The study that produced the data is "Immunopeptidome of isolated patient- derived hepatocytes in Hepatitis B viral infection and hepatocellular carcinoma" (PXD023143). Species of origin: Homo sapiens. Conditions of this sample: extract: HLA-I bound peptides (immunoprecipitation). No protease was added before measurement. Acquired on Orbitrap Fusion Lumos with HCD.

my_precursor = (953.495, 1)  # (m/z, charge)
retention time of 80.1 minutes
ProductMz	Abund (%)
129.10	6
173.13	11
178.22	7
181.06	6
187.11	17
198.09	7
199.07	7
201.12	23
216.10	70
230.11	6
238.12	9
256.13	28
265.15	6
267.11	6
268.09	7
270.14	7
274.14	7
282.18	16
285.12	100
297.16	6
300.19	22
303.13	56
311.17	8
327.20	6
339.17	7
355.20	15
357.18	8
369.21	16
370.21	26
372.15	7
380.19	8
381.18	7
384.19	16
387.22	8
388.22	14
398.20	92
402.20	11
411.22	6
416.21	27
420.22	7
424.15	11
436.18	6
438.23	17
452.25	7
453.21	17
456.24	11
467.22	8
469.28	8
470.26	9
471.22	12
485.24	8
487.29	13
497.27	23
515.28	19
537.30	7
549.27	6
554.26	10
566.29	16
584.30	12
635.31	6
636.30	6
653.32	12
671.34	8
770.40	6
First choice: SQSIVSSVF
Match confidence: almost certain, 99%
Chemical formula: C42H68N10O15
Calculated monoisotopic mass: 952.4866 Da
Cleavages seen: 5 of 8
Source protein: Ras-associated and pleckstrin homology domains-containing protein 1 (RAPH1, Q70E73)
Position in protein: 569-577
Measured neutral mass: 952.488 Da
Order taken from the database: S1-Q2, V8-F9
Annotated peaks: [(398.20, "b4-H2O"), (216.10, "b2"), (303.13, "b3"), (256.13, "int(VSS-H2O)"), (416.21, "b4"), (497.27, "b5-H2O"), (300.19, "int(SIV)"), (515.28, "b5"), (282.18, "int(SIV-H2O)"), (388.22, "a4"), (487.29, "a5"), (584.30, "b6-H2O"), (671.34, "b7-H2O"), (387.22, "int(SIVS)"), (274.14, "int(VSS)"), (265.15, "y2"), (770.40, "b8-H2O")]